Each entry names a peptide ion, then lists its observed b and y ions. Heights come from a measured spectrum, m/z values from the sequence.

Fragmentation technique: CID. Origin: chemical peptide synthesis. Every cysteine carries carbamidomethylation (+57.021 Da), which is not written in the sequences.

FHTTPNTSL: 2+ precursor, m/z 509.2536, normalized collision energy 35
219.134 ... 225 (y2+)
244.119 ... 6 (b4++)
285.135 ... 181 (b2+)
320.182 ... 55 (y3+)
349.666 ... 4 (b6++)
386.182 ... 63 (b3+)
400.190 ... 185 (b7++)
435.719 ... 470 (y8++)
443.706 ... 999 (b8++)
487.230 ... 309 (b4+)
531.277 ... 206 (y5+)
584.283 ... 15 (b5+)
632.325 ... 52 (y6+)
698.326 ... 79 (b6+)
733.373 ... 68 (y7+)
799.373 ... 355 (b7+)
870.432 ... 21 (y8+)
886.405 ... 199 (b8+)

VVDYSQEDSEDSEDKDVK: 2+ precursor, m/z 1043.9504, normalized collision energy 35
314.171 ... 42 (b3+)
361.208 ... 81 (y3+)
477.234 ... 43 (b4+)
489.303 ... 187 (y4+)
564.266 ... 39 (b5+)
576.257 ... 27 (y10++)
604.330 ... 106 (y5+)
633.770 ... 7 (y11++)
692.325 ... 69 (b6+)
698.292 ... 12 (y12++)
733.373 ... 38 (y6+)
762.321 ... 26 (y13++)
805.837 ... 183 (y14++)
820.405 ... 532 (y7+)
821.368 ... 278 (b7+)
863.850 ... 12 (b15++)
887.369 ... 999 (y15++)
921.363 ... 82 (b16++)
935.432 ... 305 (y8+)
936.395 ... 403 (b8+)
944.882 ... 638 (y16++)
970.898 ... 38 (b17++)
994.416 ... 92 (y17++)
1023.427 ... 46 (b9+)
1064.474 ... 78 (y9+)
1151.506 ... 657 (y10+)
1152.469 ... 373 (b10+)
1266.533 ... 369 (y11+)
1267.496 ... 396 (b11+)
1354.528 ... 16 (b12+)
1395.576 ... 266 (y12+)
1483.571 ... 36 (b13+)
1523.634 ... 72 (y13+)
1598.598 ... 95 (b14+)
1610.666 ... 220 (y14+)
1726.693 ... 19 (b15+)
1773.730 ... 25 (y15+)
1841.720 ... 462 (b16+)
1888.757 ... 38 (y16+)
1940.788 ... 90 (b17+)

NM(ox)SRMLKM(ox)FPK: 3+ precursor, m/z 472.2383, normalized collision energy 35
147.113 ... 116 (y1+)
196.121 ... 19 (y3++)
244.166 ... 169 (y2+)
253.113 ... 37 (b4++)
262.086 ... 151 (b2+)
269.638 ... 156 (y4++)
333.686 ... 37 (y5++)
375.175 ... 108 (b6++)
390.228 ... 248 (y6++)
391.234 ... 514 (y3+)
505.219 ... 126 (b4+)
512.740 ... 90 (b8++)
533.799 ... 96 (y8++)
538.269 ... 379 (y4+)
577.315 ... 999 (y9++)
586.275 ... 947 (b9++)
634.801 ... 392 (b10++)
636.259 ... 112 (b5+)
650.832 ... 443 (y10++)
666.364 ... 169 (y5+)
749.343 ... 133 (b6+)
779.448 ... 43 (y6+)
877.438 ... 30 (b7+)
910.489 ... 30 (y7+)
1024.474 ... 3 (b8+)

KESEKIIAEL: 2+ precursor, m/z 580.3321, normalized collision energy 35
258.145 ... 88 (b2+)
261.145 ... 85 (y2+)
332.182 ... 127 (y3+)
343.726 ... 7 (y6++)
345.177 ... 34 (b3+)
358.203 ... 18 (b6++)
414.745 ... 70 (b7++)
445.266 ... 111 (y4+)
450.263 ... 91 (b8++)
474.219 ... 120 (b4+)
514.785 ... 999 (b9++)
516.285 ... 17 (y9++)
558.350 ... 93 (y5+)
602.314 ... 171 (b5+)
686.445 ... 100 (y6+)
715.398 ... 332 (b6+)
815.487 ... 34 (y7+)
828.483 ... 738 (b7+)
899.520 ... 586 (b8+)
902.519 ... 466 (y8+)
1028.562 ... 97 (b9+)
1031.562 ... 629 (y9+)

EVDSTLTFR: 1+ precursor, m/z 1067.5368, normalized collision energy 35
322.187 ... 10 (y2+)
344.145 ... 3 (b3+)
423.235 ... 27 (y3+)
431.177 ... 1 (b4+)
532.225 ... 12 (b5+)
536.319 ... 12 (y4+)
637.367 ... 20 (y5+)
645.309 ... 11 (b6+)
724.399 ... 999 (y6+)
746.357 ... 3 (b7+)
839.426 ... 30 (y7+)
938.494 ... 144 (y8+)

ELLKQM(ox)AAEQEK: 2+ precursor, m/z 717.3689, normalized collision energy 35
243.134 ... 143 (b2+)
276.155 ... 90 (y2+)
338.169 ... 49 (y6++)
356.218 ... 86 (b3+)
380.207 ... 1 (b6++)
404.214 ... 210 (y3+)
411.687 ... 11 (y7++)
475.716 ... 34 (y8++)
484.313 ... 61 (b4+)
533.257 ... 279 (y4+)
539.763 ... 728 (y9++)
579.795 ... 82 (b10++)
596.306 ... 999 (y10++)
604.294 ... 305 (y5+)
612.372 ... 174 (b5+)
644.316 ... 250 (b11++)
652.848 ... 410 (y11++)
675.331 ... 507 (y6+)
759.407 ... 159 (b6+)
822.366 ... 515 (y7+)
830.444 ... 85 (b7+)
901.481 ... 132 (b8+)
950.425 ... 865 (y8+)
1030.524 ... 221 (b9+)
1078.520 ... 331 (y9+)
1158.582 ... 220 (b10+)
1191.604 ... 93 (y10+)
1287.625 ... 196 (b11+)
1304.688 ... 4 (y11+)